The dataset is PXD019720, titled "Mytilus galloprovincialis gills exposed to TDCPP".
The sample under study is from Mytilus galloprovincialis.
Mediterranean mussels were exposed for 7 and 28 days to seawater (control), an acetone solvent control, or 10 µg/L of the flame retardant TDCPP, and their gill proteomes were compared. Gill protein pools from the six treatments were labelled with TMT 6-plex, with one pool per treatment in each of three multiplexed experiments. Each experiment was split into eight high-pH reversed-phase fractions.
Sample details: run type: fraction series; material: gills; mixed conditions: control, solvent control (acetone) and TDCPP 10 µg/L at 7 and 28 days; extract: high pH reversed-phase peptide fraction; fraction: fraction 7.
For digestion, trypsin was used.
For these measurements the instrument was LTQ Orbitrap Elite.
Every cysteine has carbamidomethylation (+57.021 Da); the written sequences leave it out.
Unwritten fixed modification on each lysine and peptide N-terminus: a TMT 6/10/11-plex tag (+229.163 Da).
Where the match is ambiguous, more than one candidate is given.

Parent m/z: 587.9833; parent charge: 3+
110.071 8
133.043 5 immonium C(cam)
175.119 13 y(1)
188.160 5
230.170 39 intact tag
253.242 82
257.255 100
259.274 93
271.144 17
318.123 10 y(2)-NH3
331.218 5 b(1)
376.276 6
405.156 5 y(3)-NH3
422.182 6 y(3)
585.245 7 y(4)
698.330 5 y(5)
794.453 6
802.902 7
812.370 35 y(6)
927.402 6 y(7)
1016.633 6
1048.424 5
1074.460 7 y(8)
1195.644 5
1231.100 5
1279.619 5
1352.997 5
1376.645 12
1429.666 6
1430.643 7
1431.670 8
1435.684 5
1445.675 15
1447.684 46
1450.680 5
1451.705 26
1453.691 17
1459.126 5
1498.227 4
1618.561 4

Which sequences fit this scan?
TKFDNLYSCR (confidence 99%)

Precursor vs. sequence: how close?
Taking 587.9835 as the calculated m/z, the error equals -0.3 ppm.

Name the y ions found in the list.
y1, y3, y4, y5, y6, y7 and y8.

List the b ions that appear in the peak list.
b1.